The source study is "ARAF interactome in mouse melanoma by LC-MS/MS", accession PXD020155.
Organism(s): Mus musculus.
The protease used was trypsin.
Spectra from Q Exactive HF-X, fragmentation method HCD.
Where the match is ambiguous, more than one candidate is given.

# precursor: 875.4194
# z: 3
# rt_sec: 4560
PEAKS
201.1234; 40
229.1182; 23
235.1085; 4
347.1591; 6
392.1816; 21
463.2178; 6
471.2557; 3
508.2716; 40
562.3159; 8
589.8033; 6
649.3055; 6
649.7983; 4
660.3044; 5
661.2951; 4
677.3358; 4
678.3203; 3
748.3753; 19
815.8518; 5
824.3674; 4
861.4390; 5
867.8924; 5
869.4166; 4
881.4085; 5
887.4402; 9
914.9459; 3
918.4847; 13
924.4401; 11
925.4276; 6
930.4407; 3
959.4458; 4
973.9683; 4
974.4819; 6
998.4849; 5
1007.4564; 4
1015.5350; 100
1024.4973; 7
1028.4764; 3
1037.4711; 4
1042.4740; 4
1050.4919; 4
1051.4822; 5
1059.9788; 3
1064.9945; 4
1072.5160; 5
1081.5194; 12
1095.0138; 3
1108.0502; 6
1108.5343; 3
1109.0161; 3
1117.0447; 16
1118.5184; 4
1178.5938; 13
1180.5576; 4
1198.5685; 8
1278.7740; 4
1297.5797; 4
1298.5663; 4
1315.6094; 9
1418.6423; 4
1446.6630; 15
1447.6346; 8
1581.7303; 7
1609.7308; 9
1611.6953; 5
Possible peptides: unassigned